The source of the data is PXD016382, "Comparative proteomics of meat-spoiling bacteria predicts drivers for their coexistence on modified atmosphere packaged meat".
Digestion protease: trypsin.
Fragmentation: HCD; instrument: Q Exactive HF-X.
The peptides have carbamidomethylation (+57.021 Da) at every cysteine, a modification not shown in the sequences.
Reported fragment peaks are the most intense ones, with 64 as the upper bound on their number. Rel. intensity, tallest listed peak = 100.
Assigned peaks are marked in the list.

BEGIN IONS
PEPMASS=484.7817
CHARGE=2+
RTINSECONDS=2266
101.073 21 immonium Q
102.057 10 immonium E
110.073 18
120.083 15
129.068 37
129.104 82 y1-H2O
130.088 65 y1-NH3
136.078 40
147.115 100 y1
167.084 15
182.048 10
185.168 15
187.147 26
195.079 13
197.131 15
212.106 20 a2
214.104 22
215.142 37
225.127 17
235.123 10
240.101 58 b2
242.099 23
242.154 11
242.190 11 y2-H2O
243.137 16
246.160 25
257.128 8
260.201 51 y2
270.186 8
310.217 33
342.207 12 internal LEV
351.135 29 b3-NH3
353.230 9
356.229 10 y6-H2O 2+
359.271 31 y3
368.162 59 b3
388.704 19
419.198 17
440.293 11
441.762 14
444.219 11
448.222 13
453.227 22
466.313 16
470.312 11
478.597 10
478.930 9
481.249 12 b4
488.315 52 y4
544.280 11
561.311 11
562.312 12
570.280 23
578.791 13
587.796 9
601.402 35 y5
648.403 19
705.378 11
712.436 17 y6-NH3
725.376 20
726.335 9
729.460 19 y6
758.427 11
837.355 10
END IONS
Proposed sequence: [Glu->pyro-Glu]-EQQLEVIK
Conf.: moderate
Alternatives: nothing close